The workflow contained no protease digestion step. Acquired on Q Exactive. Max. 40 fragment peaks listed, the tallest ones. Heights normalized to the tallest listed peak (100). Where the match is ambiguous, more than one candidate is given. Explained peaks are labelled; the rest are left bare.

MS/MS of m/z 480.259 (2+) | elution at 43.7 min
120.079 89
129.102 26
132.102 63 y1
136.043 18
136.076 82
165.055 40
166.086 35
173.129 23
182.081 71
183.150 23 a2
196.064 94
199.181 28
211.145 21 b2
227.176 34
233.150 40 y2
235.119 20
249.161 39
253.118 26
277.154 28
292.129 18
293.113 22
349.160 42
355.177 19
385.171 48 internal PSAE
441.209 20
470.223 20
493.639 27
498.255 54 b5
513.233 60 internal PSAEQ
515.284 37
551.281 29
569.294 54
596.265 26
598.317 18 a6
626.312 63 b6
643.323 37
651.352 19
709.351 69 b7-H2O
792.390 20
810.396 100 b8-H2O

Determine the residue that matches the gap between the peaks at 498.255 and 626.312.
Spacing 128.057 -> glutamine (Q), residue mass 128.059.

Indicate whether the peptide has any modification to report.
No, there is none to report.

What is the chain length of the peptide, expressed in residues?
A total of 9 residues.

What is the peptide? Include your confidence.
LPSAEQTTL
Confidence in the match: 99%